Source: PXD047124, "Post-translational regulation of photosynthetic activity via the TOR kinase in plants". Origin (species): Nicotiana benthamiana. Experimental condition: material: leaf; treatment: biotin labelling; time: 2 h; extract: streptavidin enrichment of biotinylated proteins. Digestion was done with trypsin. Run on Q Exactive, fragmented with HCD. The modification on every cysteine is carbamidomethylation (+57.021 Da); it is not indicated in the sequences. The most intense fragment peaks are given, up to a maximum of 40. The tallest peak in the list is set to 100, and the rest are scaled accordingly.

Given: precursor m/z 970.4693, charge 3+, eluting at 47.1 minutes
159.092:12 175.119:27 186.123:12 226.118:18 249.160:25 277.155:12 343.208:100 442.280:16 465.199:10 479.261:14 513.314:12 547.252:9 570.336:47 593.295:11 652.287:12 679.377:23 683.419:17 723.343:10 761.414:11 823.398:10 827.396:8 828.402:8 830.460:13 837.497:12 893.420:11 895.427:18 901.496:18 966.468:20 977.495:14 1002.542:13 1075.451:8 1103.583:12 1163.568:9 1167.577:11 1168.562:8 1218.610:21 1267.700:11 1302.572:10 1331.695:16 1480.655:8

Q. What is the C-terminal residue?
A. The residue is arginine (R).

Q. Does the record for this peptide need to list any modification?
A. Yes, namely oxidation on M19.

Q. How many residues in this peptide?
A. Residues: 26.

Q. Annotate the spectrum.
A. {"175.119": "y1 +R", "343.208": "y3 +PA", "442.280": "y4 +V", "513.314": "y5 +A", "570.336": "y6 +G", "683.419": "y7 +L", "830.460": "y8 +M(ox)", "901.496": "y9 +A", "1002.542": "y10 +T", "1103.583": "y11 +T", "1218.610": "y12 +D", "1331.695": "y13 +L", "277.155": "b2 +YI", "823.398": "b7", "837.497": "y9-CH4SO", "1267.700": "y13-CH4SO", "249.160": "a2", "547.252": "int PSNTF"}

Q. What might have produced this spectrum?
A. YIPSNTFSYYDQVLDTTAM(ox)LGAVPAR (prob. 99%)